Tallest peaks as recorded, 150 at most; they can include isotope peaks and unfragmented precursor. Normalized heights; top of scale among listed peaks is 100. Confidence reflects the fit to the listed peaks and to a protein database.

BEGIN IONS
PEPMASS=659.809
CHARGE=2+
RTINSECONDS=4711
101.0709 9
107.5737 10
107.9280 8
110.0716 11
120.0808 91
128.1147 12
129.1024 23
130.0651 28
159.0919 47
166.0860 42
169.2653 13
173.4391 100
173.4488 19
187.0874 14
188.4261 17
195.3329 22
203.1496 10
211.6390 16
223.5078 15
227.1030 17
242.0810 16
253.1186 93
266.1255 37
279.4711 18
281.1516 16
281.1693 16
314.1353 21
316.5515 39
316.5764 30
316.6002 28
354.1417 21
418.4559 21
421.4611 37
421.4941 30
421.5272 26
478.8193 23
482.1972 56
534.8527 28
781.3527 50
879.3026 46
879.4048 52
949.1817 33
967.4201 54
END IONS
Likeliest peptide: SEHQPTTWVSF (near certain)
Theoretical neutral mass: 1317.5990 Da; Matched intensity: 36%; Cleavages seen: 6 of 10; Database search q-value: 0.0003; From protein: Dolichyl-diphosphooligosaccharide--protein glycosyltransferase subunit STT3B (STT3B, Q8TCJ2); Species: Homo sapiens; Measured neutral mass: 1317.603 Da; Residues whose order the peaks leave open: S1-H3, P5-T7
Peaks accounted for: 253.1186 -> y2; 120.0808 -> Imm-F; 482.1972 -> b4; 967.4201 -> b8; 781.3527 -> b7; 159.0919 -> Imm-W; 166.0860 -> y1; 354.1417 -> b3; 110.0716 -> Imm-H; 101.0709 -> Imm-Q

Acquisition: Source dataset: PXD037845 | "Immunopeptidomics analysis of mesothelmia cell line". Sample: Homo sapiens. The peptides were not produced by a protease digestion step. Measurements were performed with Orbitrap Fusion as the instrument.